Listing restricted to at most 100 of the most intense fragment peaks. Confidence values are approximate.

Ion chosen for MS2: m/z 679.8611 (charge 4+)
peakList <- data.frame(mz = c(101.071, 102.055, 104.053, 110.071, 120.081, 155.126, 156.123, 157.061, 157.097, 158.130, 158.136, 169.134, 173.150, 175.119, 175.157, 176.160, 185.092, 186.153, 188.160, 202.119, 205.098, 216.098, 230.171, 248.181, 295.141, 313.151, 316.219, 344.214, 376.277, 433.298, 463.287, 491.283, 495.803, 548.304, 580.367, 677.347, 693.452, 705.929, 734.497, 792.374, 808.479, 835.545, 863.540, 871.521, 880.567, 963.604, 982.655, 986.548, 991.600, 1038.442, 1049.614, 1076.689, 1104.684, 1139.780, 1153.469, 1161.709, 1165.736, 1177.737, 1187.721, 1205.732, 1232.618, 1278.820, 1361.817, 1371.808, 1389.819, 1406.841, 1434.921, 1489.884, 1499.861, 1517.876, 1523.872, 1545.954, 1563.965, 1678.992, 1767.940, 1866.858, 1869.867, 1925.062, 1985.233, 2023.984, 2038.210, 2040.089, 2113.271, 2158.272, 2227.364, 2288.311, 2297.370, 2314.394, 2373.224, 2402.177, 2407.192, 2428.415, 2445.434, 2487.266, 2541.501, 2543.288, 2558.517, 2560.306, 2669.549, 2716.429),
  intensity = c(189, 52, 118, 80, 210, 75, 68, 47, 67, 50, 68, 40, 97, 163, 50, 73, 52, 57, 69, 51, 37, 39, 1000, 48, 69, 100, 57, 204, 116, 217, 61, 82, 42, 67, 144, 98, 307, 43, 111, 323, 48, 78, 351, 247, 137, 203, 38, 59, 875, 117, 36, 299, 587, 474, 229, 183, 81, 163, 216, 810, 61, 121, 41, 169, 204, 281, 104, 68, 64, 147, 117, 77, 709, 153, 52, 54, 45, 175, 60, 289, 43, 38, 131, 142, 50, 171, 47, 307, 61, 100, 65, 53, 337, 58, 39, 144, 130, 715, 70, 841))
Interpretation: (tmt)-NFGEDMDDERLK(tmt)DLFGK(tmt) - 0.99
Monoisotopic mass: 2715.4147 Da; Precursor mass error: +0.2 ppm; Intensity explained: 37%; Backbone bonds with an ion: 15 of 16; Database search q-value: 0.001; Measured neutral mass: 2715.415 Da
What each peak is: 376.28 = y1 +K(tmt) | 433.30 = y2 +G | 580.37 = y3 +F | 693.45 = y4 +L | 808.48 = y5 +D | 1165.74 = y6 +K(tmt) | 1278.82 = y7 +L | 1434.92 = y8 +R | 1563.97 = y9 +E | 1678.99 = y10 +D | 1925.06 = y12 +MD | 2040.09 = y13 +D | 2373.22 = y16 +FGE | 344.21 = b1 +(tmt)-N | 491.28 = b2 +F | 548.30 = b3 +G | 677.35 = b4 +E | 792.37 = b5 +D | 1038.44 = b7 +MD | 1153.47 = b8 +D | 2023.98 = b13 | 1545.95 = y9-H2O | 316.22 = a1 | 463.29 = a2 | 2716.43 = p | 102.06 = immonium E | 104.05 = immonium M | 120.08 = immonium F | 230.17 = intact tag

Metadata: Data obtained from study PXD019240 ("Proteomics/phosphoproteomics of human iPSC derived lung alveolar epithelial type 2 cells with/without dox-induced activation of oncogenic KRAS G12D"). Taxon: Homo sapiens. Sample details: strain: iPSC line with NKX2-1 GFP and SFTPC tdTomato reporters; material: iPSC-derived alveolar epithelial type 2 cells; genotype: doxycycline-inducible KRAS G12D in AAVS1; extract: whole proteome; tmt mix: doxycycline vs vehicle. The enzyme used for digestion was trypsin. Acquisition instrument: Q Exactive HF-X. Fragments with a clear isotope pattern were recalculated as singly charged ions.